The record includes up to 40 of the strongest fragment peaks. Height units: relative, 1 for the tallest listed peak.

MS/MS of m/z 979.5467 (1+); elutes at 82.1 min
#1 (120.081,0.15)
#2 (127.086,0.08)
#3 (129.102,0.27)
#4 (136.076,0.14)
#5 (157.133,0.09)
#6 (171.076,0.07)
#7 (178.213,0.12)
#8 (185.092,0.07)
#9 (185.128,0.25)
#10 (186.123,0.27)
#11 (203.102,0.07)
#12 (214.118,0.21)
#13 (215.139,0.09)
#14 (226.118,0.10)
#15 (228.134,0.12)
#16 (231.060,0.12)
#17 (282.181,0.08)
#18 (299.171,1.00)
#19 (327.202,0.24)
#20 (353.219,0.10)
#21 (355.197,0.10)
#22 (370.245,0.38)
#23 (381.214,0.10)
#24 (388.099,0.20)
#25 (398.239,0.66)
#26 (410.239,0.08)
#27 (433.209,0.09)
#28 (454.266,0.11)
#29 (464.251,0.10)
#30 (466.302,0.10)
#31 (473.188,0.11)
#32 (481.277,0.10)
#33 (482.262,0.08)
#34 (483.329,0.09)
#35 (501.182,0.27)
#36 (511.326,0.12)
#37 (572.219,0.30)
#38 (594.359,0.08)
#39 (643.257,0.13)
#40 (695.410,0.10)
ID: ALNVLTTTF
Estimated probability: 95%
Modified residues: none; Molecular formula: C45H74N10O14; Protein: Integrator complex assembly factor BRAT1 (BRAT1, Q6PJG6); Precursor neutral mass: 978.539 Da; Residues whose order the peaks leave open: A1-L2, T6-F9
Fragment matches:
b3: 299.171
b4: 398.239
a4: 370.245
b2: 185.128
internal LNV: 327.202
immonium F: 120.081
b5: 511.326
b4-NH3: 381.214
b7-H2O: 695.410
a5: 483.329
a2: 157.133
b6-H2O: 594.359

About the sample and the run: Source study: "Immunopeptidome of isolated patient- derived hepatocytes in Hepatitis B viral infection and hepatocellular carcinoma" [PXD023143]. Sample: Homo sapiens. Experimental condition: extract: HLA-I bound peptides (immunoprecipitation). These are peptides measured without any protease digest. Data were collected with HCD fragmentation on Orbitrap Fusion Lumos.